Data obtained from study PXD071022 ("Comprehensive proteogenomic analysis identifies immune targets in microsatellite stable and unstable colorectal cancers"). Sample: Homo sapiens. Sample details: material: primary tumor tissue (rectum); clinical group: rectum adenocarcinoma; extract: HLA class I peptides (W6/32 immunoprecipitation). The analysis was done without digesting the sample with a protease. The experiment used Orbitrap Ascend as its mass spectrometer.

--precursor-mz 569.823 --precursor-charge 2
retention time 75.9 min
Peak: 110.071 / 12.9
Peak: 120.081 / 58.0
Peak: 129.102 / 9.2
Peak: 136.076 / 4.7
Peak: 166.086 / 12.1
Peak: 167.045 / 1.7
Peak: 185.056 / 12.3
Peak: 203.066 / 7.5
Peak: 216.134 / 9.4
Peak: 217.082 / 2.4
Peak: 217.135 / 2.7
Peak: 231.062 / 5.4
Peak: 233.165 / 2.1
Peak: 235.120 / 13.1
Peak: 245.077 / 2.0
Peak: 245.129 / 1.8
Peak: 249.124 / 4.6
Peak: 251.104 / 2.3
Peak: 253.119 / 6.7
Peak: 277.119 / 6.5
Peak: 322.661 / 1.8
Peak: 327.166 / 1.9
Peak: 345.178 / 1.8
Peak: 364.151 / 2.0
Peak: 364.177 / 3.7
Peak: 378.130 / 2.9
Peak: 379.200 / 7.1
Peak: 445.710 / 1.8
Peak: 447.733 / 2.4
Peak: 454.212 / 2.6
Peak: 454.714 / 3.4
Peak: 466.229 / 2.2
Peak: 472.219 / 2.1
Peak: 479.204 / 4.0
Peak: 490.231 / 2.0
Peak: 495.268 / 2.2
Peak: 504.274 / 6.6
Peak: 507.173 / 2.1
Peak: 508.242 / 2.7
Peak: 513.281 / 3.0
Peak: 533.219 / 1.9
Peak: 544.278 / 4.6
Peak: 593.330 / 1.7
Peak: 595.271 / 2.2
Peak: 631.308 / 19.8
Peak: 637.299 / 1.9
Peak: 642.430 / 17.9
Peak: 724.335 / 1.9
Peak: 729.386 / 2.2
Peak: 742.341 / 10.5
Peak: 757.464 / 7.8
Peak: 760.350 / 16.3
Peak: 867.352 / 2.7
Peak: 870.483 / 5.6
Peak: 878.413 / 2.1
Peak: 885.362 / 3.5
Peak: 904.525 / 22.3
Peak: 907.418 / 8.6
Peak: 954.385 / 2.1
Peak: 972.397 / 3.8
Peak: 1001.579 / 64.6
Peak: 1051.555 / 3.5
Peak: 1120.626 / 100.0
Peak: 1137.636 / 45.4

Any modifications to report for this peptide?
Negative.

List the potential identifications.
  HPFDQRIIL (very high)

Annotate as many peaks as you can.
[(110.07, "imm(H)"), (120.08, "imm(F)"), (235.12, "b2"), (364.18, "b3-H2O"), (447.73, "b7²⁺"), (479.20, "b4-H2O"), (495.27, "b8-H2O²⁺"), (504.27, "b8²⁺"), (513.28, "internal DQRI"), (642.43, "y5"), (757.46, "y6"), (904.53, "y7"), (1001.58, "y8")]
Probable co-eluting peptide: DDFESKYSF/2 at m/z 569.24, with y1 166.09, b2 231.06, y2 253.12, b3 378.13, b4 507.17, y4 544.28, y5 631.31, y6 760.35, b7 885.36, y7 907.42, b8 972.40